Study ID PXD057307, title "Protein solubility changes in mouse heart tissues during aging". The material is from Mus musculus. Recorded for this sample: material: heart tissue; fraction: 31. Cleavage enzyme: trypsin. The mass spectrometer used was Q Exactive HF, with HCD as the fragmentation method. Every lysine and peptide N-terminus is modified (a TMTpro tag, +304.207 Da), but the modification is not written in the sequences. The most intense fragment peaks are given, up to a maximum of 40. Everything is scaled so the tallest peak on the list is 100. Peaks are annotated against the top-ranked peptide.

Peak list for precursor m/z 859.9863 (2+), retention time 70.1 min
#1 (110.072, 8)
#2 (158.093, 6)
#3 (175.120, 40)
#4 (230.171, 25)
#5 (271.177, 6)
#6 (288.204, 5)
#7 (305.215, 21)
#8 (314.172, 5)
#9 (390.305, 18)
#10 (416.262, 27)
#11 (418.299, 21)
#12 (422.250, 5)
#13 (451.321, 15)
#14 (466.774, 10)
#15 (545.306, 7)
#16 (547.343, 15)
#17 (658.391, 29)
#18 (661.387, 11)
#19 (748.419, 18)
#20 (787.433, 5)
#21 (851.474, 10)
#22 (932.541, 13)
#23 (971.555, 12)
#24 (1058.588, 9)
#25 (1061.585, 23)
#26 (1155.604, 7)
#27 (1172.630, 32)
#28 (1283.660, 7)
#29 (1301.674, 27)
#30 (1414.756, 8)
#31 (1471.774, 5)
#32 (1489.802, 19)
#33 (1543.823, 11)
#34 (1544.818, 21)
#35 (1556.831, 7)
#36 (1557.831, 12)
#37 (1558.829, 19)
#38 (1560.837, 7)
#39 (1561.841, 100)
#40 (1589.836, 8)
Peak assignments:
m/z 175.120: y1 +R
m/z 288.204: y2 +L
m/z 416.262: y3 +Q
m/z 545.306: y4 +E
m/z 658.391: y5 +L
m/z 787.433: y6 +E
m/z 971.555: y8 +LA
m/z 1058.588: y9 +S
m/z 1172.630: y10 +N
m/z 1301.674: y11 +E
m/z 418.299: b1 +L
m/z 547.343: b2 +E
m/z 661.387: b3 +N
m/z 748.419: b4 +S
m/z 932.541: b6 +LA
m/z 1061.585: b7 +E
m/z 158.093: y1-NH3
m/z 271.177: y2-NH3
m/z 1155.604: y10-NH3
m/z 1283.660: y11-H2O
m/z 390.305: a1
m/z 851.474: p-NH3 2+
m/z 314.172: internal-LAE
m/z 305.215: cleaved tag
Ranked matches: {"LENSLAELEQLR": 0.99}
Calculated monoisotopic mass: 1717.9535 Da | Matched intensity: 57% | Bond coverage: 10 of 11 | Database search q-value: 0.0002 | Protein: Nucleoprotein TPR (Tpr, F6ZDS4) | Neutral mass: 1717.958 Da | Residues whose order the peaks leave open: L5-A6